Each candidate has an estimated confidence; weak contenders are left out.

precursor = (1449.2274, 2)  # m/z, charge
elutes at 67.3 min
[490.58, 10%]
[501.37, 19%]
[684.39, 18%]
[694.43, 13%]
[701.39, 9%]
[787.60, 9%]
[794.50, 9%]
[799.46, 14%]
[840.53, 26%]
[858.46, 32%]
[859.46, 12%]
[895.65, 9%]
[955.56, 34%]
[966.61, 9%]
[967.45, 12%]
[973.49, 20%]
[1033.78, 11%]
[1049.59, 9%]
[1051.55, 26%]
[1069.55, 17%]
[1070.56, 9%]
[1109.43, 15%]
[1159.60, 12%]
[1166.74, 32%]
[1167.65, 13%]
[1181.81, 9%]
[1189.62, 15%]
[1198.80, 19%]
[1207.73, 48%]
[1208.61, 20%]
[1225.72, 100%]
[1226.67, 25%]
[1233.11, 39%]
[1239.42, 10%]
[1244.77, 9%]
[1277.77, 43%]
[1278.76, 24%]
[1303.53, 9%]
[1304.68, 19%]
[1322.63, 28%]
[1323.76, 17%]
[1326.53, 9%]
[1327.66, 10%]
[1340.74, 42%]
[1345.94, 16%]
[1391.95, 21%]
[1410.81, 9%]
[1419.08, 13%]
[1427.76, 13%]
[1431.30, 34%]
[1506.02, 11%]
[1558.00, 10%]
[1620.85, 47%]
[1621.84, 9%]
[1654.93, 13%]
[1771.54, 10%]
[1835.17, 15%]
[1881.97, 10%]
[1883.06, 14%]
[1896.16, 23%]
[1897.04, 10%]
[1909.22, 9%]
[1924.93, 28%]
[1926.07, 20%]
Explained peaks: 501.37 y4, 858.46 y7 +EID, 973.49 y8 +D, 1225.72 y10 +HD, 1340.74 y11 +D, 1198.80 b12, 1345.94 b13 +F, 1558.00 b15 +PD, 1924.93 b18 +DHD, 840.53 y7-H2O, 955.56 y8-H2O, 1322.63 y11-H2O, 684.39 b7-H2O, 967.45 b10-H2O, 1181.81 b12-NH3, 1327.66 b13-H2O, 1654.93 b16-H2O, 859.46 y7 iso1, 1226.67 y10 iso1, 1323.76 y11-H2O iso1, 1926.07 b18 iso1
Potential peptides:
1) TFGVSPIVALNVFPDDHDDEIDAVRR, 90%
Modifications: none
Molecular formula: C128H197N35O42
Error: +1.6 ppm
Explained intensity: 42%
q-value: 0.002
Source protein: Formate--tetrahydrofolate ligase (fhs, A0A9X5LTF9)
Species: Cutibacterium granulosum

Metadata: Sample source (organism): Cutibacterium granulosum DSM 20700. The proteins underwent trypsin digestion. Data were collected with CID fragmentation on Orbitrap Fusion Lumos. Fragment masses are of low resolution, good to about 0.5 m/z.